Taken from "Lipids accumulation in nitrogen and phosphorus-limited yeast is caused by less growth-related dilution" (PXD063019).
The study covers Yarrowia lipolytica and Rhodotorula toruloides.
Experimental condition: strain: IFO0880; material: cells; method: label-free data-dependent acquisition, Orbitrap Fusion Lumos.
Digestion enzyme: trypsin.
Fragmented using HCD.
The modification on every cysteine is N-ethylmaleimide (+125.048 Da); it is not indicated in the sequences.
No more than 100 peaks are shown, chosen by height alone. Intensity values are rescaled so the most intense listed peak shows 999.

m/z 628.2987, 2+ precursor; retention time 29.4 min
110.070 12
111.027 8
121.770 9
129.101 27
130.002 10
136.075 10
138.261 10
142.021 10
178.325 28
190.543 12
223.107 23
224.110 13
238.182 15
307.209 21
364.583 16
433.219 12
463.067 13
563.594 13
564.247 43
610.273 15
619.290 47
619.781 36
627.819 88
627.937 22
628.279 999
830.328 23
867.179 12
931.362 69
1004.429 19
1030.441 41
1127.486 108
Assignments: 830.33 y5+, 931.36 y6+ +T, 1030.44 y7+ +V, 1127.49 y8+ +P, 564.25 y8++, 307.21 b3-H2O+, 619.29 prec-H2O++, 619.78 prec-NH3++
Proposed peptide: KPVTCAQCR
Probability correct: 99%
Chemical formula: C52H86N16O16S2
Calculated monoisotopic mass: 1254.5849 Da
Cleavages seen: 4 of 8
Precursor neutral mass: 1254.583 Da
Residues the ladder does not order: C5-R9